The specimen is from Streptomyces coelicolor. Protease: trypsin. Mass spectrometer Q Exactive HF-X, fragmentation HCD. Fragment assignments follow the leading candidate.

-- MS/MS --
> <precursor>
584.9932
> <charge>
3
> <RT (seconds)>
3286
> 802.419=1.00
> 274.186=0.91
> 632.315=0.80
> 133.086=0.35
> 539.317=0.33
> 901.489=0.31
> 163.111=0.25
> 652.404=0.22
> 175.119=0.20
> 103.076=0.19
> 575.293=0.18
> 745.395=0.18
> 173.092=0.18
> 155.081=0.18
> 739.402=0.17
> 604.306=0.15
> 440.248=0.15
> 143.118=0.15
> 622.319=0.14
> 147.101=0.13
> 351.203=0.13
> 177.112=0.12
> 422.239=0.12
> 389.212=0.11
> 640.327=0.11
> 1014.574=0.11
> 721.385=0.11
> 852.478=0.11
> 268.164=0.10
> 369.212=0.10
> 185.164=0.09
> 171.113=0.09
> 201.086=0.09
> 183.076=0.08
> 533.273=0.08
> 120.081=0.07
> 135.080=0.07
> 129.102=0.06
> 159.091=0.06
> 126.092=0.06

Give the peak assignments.
- 175.119: y1
- 274.186: y2
- 389.212: y3
- 575.293: y4
- 632.315: y5
- 745.395: y6
- 802.419: y7
- 901.489: y8
- 1014.574: y9
- 201.086: b2
- 640.327: b7
- 739.402: b8
- 852.478: b9
- 183.076: b2-H2O
- 622.319: b7-H2O
- 721.385: b8-H2O
- 173.092: a2
- 143.118: GL-CO internal
- 155.081: PG internal
- 171.113: GL internal
- 268.164: PGL internal
- 369.212: PGLT internal
- 440.248: PGLTA internal
- 539.317: PGLTAV internal
- 159.091: immonium W

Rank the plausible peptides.
EAPGLTAVLVGLGWDVR [confident, 99%]

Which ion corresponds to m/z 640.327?
The ion b7 accounts for m/z 640.327: the first 7 residues (EAPGLTA), charge 1+.